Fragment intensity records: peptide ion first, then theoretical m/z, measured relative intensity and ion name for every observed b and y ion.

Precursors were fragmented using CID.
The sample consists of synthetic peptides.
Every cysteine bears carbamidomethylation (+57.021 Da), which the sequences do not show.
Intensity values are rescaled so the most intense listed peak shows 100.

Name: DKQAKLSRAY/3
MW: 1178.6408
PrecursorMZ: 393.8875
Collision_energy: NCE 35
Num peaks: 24
182.081 22 y1
205.113 1 y3^2+
222.116 3 b4^2+
244.129 8 b2
253.118 4 y2
286.164 6 b5^2+
305.171 45 y5^2+
342.706 21 b6^2+
369.219 17 y6^2+
372.188 23 b3
404.737 14 y7^2+
409.219 13 y3
443.225 22 b4
464.272 17 b8^2+
468.767 42 y8^2+
496.251 100 y4
499.791 97 b9^2+
532.814 33 y9^2+
571.320 17 b5
609.336 69 y5
684.404 1 b6
737.430 2 y6
771.436 1 b7
808.468 1 y7

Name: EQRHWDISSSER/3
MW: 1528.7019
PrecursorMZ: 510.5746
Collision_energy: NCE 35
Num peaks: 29
175.119 6 y1
258.108 2 b2
276.138 5 b4^2+
283.132 1 y5^2+
304.162 3 y2
339.674 1 y6^2+
369.178 19 b5^2+
391.194 9 y3
397.188 2 y7^2+
414.210 3 b3
426.691 90 b6^2+
478.226 41 y4
483.233 50 b7^2+
490.228 24 y8^2+
526.749 9 b8^2+
551.268 38 b4
558.757 4 y9^2+
565.258 100 y5
570.265 3 b9^2+
613.781 3 b10^2+
636.808 13 y10^2+
678.302 85 b11^2+
678.342 85 y6
737.348 2 b5
793.369 42 y7
852.375 5 b6
965.459 1 b7
979.448 5 y8
1116.507 1 y9

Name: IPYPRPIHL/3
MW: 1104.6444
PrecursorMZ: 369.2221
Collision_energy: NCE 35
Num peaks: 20
132.102 1 y1
135.084 1 y2^2+
211.144 1 b2
240.152 1 y4^2+
269.161 1 y2
314.184 1 b5^2+
374.207 1 b3
382.245 1 y3
419.253 1 b7^2+
448.261 9 y7^2+
471.260 1 b4
479.298 1 y4
487.782 4 b8^2+
496.787 100 y8^2+
627.361 1 b5
635.399 1 y5
724.414 1 b6
732.452 3 y6
837.498 1 b7
895.515 1 y7